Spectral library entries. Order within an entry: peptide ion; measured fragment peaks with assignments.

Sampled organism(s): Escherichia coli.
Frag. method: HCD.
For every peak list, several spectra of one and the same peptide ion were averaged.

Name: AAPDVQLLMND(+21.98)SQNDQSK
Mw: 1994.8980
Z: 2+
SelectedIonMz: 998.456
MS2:
101.07 / 8.7 imm. Q
110.07 / 6.2
115.09 / 10.0 a2
120.08 / 8.6
129.10 / 16.7 y1-H2O
130.09 / 10.0 y1-NH3
136.08 / 5.9
143.08 / 9.1 b2
147.11 / 18.7 y1
175.12 / 13.4
185.09 / 13.3
197.13 / 8.5
213.09 / 100.0
215.14 / 13.6
228.13 / 10.6
230.08 / 7.7
230.11 / 6.4
234.15 / 20.9 y2
242.15 / 8.9
243.13 / 5.5
244.09 / 14.6
284.13 / 8.3 internal APD
284.16 / 18.6
312.16 / 39.1 internal PDV
329.18 / 20.0
344.19 / 7.1 y3-H2O
345.18 / 13.0 y3-NH3
355.16 / 7.7 b4
355.20 / 7.4
362.20 / 6.0 y3
383.19 / 13.6 internal APDV
412.22 / 5.6
426.23 / 5.9 a5
440.21 / 34.5 internal PDVQ
454.23 / 15.2 b5
477.23 / 5.6 y4
503.26 / 9.1
525.30 / 6.1
553.30 / 12.8 internal PDVQL
818.37 / 8.6
827.26 / 5.4
828.35 / 15.5
940.35 / 6.3
1047.43 / 8.8
1048.46 / 7.0
1053.44 / 6.1
1057.42 / 10.7 y9
1160.52 / 7.4
1171.45 / 5.5
1173.45 / 6.2
1188.46 / 23.1 y10
1190.55 / 8.2 b11
1284.53 / 6.9 y11-NH3
1286.54 / 5.3
1301.54 / 25.1 y11
1376.60 / 7.2
1377.62 / 8.0
1397.60 / 8.0 y12-NH3
1414.62 / 21.3 y12
1492.64 / 7.2
1524.68 / 5.4 y13-H2O
1525.66 / 10.5 y13-NH3
1542.69 / 13.6 y13
1634.71 / 8.5 b15
$$$$
Match confidence: 0.99

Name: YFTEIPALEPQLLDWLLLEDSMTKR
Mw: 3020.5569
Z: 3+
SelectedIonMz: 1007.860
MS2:
211.14 / 18.2
213.09 / 14.7
215.14 / 29.1
219.11 / 28.2
226.12 / 30.1
227.10 / 24.9
229.15 / 28.6
230.11 / 21.0
231.09 / 36.0
244.13 / 33.9
245.11 / 23.8
246.16 / 24.0
283.15 / 44.6 a2
311.14 / 35.3 b2
332.20 / 22.9
339.20 / 17.1 internal PQL
344.18 / 57.4 internal TEI
360.19 / 15.8
365.22 / 15.1
378.16 / 14.5 internal FTE
383.23 / 23.5
394.17 / 26.7 b3-H2O
412.18 / 19.6 b3
472.25 / 34.9
491.25 / 15.4 internal FTEI
513.24 / 13.6 a4
520.31 / 17.7
523.22 / 32.4 b4-H2O
541.23 / 29.6 b4
567.31 / 21.9 internal PQLLD
583.33 / 46.1
622.34 / 42.2 y5
626.32 / 22.7
636.31 / 18.3 b5-H2O
680.39 / 20.0
737.37 / 19.3 y6
779.46 / 20.0
827.43 / 24.8
866.41 / 21.3 y7
912.99 / 23.8
926.50 / 28.5
977.52 / 26.4
980.02 / 70.8
980.51 / 39.7
1044.54 / 16.4
1072.58 / 14.4
1092.58 / 40.9 y9
1121.58 / 13.6
1145.98 / 13.9
1184.64 / 100.0 y20++
1205.66 / 21.8 y10
1206.63 / 15.5
1231.54 / 18.5
1288.55 / 17.2
1289.05 / 48.0
1345.60 / 33.5
1391.74 / 45.0 y11
1392.73 / 26.8 y11 iso1
1506.78 / 38.2 y12
1507.76 / 23.6
1619.85 / 34.4 y13
1620.83 / 27.0 y13 iso1
1732.92 / 14.9
1958.05 / 83.5 y16
$$$$
Match confidence: 0.99

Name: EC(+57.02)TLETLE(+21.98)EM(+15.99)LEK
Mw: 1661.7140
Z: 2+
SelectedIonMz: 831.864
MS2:
102.05 / 68.1 a1
110.07 / 24.6
120.08 / 78.7
129.07 / 69.3
129.10 / 63.8 y1-H2O
130.09 / 65.7 y1-NH3
136.08 / 27.8
143.12 / 17.4
147.08 / 35.3
147.11 / 100.0 y1
173.09 / 21.5
175.09 / 13.7
175.12 / 36.1
181.06 / 16.4
185.16 / 14.5
187.07 / 13.4
187.14 / 19.6
195.08 / 13.8
199.07 / 22.3
201.12 / 15.2
213.09 / 19.6
215.14 / 25.9
231.10 / 47.3
240.13 / 22.9
241.08 / 17.6
243.13 / 20.3
244.07 / 23.9
244.09 / 27.1
258.14 / 81.7 y2-H2O
259.09 / 38.8
262.09 / 28.5 a2
264.10 / 15.0
272.07 / 40.6 b2-H2O
276.16 / 40.6 y2
282.11 / 30.7
290.08 / 54.8 b2
300.11 / 33.5
355.11 / 16.5
373.12 / 51.1 b3-H2O
389.24 / 14.1 y3
391.12 / 26.5 b3
445.17 / 14.0
486.20 / 13.4 b4-H2O
559.33 / 27.0
623.30 / 14.2
673.37 / 33.0
788.39 / 31.2
838.38 / 21.0
865.43 / 16.3 y7-CH4SO
901.49 / 17.1
966.48 / 41.7 y8-CH4SO
998.41 / 19.7 b8
1000.59 / 14.0
1014.56 / 14.5
1030.47 / 14.6 y8
1077.51 / 17.2
1095.52 / 53.9 y9-CH4SO
1099.46 / 22.7 a9
1127.46 / 40.1 b9
1182.50 / 14.9
1208.60 / 38.4 y10-CH4SO
1295.58 / 29.6
1309.65 / 47.2 y11-CH4SO
1424.62 / 15.6
$$$$
Match confidence: 0.99

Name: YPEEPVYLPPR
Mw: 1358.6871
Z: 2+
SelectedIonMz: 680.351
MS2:
97.22 / 28.6
101.07 / 28.5
102.06 / 7.4 imm. E
110.07 / 6.3
120.08 / 15.5
129.10 / 51.4
136.08 / 44.6 imm. Y
143.12 / 33.8
147.11 / 10.5
157.10 / 18.7
157.13 / 23.1
159.09 / 7.8
169.13 / 20.8 internal PV-CO
175.12 / 13.6 y1
185.13 / 25.6
197.13 / 8.7 internal PV
199.11 / 7.6
200.14 / 10.3
201.12 / 14.1
233.13 / 17.8 a2
239.09 / 10.7
240.13 / 5.9
261.12 / 25.8 b2
284.12 / 8.0
286.14 / 7.8
298.14 / 6.5
311.17 / 7.0
315.17 / 7.2
369.22 / 44.5 y3
421.25 / 7.4 y7++
519.21 / 16.7 b4
526.23 / 6.9
566.25 / 7.3
598.82 / 14.7 y10++
599.32 / 15.1 y10++ iso1
645.37 / 15.9 y5
744.44 / 7.8 y6
841.49 / 100.0 y7
879.41 / 14.6
970.53 / 20.2 y8
1035.61 / 8.3
1062.53 / 17.0
1099.58 / 46.7 y9
1101.56 / 7.7
$$$$
Match confidence: 0.99